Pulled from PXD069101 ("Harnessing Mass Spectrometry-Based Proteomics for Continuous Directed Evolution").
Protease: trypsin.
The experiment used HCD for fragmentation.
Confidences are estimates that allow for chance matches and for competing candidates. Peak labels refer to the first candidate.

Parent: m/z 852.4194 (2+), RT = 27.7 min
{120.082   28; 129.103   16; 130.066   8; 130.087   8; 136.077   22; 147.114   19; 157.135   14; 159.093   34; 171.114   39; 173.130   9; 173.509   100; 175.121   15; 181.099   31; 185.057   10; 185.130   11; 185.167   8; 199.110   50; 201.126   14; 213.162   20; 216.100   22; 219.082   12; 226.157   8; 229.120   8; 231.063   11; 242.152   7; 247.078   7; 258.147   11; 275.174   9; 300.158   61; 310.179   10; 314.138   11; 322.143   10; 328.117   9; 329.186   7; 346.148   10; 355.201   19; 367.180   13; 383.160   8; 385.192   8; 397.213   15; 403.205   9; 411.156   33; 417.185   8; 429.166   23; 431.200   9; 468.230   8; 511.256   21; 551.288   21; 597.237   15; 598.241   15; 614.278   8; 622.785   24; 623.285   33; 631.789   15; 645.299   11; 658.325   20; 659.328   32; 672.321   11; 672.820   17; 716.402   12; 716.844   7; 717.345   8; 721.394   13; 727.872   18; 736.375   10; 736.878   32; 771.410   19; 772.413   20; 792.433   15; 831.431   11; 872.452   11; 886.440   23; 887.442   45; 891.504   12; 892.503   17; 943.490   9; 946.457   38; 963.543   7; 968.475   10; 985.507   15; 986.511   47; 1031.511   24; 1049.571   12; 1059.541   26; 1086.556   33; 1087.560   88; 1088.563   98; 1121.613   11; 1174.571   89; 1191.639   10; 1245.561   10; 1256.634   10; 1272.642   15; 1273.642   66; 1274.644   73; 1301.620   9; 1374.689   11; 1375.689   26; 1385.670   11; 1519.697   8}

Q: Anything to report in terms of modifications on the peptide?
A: The answer is no.

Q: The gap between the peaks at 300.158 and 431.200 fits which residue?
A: The residue mass of methionine (M) is 131.040, which matches the gap of 131.042.

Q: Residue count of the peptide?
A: 15 residues.

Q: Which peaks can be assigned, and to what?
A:
| m/z | ion |
|---|---|
| 175.121 | y1 |
| 716.402 | y6 |
| 831.431 | y7 |
| 946.457 | y8 |
| 1059.541 | y9 |
| 1174.571 | y10 |
| 1273.642 | y11 |
| 1519.697 | y13 |
| 185.130 | b2 |
| 300.158 | b3 |
| 431.200 | b4 |
| 645.299 | b6 |
| 157.135 | a2 |
| 403.205 | a4 |
| 1274.644 | y11 13C |

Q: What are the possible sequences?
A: LADMVDIDDVEEALR (secure)
Another precursor seems to contribute: DDPTWTVDLFNSYK [z=2] - y1 147.114, b2 231.063, y2 310.179, b3 328.117, y3 397.213, b4 429.166, y4 511.256, y5 658.325, y6 771.410, y7 886.440, y8 985.507, y9 1086.556, y10 1272.642